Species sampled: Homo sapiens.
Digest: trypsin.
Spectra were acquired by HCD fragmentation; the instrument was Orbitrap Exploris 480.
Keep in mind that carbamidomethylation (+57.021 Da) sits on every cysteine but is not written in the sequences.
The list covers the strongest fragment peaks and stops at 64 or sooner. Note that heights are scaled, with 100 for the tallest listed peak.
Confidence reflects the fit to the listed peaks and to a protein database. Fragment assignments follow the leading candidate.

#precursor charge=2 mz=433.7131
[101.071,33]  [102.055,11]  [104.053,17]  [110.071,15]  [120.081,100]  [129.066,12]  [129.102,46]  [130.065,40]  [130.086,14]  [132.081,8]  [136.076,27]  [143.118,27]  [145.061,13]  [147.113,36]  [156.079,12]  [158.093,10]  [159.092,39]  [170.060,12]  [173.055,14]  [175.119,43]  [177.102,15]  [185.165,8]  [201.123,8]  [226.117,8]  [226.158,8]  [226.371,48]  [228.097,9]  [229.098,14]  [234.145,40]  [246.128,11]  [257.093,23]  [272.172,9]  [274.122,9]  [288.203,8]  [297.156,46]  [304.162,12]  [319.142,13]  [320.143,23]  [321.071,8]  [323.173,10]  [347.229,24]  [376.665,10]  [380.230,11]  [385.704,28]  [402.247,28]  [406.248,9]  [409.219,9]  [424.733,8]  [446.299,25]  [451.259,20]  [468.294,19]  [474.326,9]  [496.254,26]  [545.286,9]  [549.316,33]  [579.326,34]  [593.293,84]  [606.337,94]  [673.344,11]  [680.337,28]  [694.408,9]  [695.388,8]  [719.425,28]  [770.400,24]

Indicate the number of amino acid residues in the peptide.
The peptide is 7 residues long.

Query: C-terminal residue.
Arginine (R)

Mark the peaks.
mz,ion
175.119,y1 +R
409.219,y3 +FS
496.254,y4 +S
593.293,y5 +P
297.156,y5^2+
680.337,y6 +S
274.122,b2 +WS
158.093,y1-NH3
246.128,a2
120.081,imm F
159.092,imm W

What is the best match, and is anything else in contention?
WSPSFSR, probability 0.98
Probably mixed in: KPPGAQLGFNIR (3+), giving b2 226.158, y2 288.203, b4 380.230, y3 402.247, y4 549.316, b6 579.326, y5 606.337, y6 719.425